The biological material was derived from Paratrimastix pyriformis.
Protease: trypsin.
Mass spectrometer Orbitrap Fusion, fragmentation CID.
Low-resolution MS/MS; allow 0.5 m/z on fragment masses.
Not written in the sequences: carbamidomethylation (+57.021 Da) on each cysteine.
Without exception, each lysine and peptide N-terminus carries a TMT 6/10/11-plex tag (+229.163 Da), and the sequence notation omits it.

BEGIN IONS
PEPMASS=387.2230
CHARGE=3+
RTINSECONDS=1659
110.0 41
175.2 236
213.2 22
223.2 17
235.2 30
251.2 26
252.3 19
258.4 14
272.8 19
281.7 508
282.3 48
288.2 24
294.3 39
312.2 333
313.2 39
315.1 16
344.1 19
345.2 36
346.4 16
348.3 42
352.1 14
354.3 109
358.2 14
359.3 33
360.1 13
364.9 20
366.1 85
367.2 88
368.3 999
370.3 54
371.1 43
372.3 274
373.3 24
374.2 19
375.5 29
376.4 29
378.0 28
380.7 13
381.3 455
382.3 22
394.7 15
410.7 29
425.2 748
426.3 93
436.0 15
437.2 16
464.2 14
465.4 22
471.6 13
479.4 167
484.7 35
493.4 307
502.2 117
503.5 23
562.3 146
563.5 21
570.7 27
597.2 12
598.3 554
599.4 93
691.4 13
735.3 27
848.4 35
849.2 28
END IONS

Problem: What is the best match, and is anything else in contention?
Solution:
1. AAPEHLHR - 0.99

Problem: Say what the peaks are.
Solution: y(1) 175.2, y(2) 312.2, y(3) 425.2, y(3)²⁺ 213.2, y(4) 562.3, y(4)²⁺ 281.7, y(5) 691.4, b(2) 372.3, b(4) 598.3, b(5) 735.3, b(5)²⁺ 368.3, b(6) 848.4, b(7)²⁺ 493.4, y(2)-H2O 294.3, b(2)-H2O 354.3, b(5)-H2O²⁺ 359.3, parent-H2O³⁺ 381.3, imm H 110.0, b(2) M+1 373.3, y(3) M+1 426.3, y(4) M+1 563.5, b(4) M+1 599.4

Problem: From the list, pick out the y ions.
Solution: y1, y2, y3, y4 and y5.

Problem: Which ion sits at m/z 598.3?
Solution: The signal at m/z 598.3 corresponds to b(4), namely the first 4 residues (AAPE), charge 1+.

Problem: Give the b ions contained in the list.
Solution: b2, b4, b5, b6 and b7.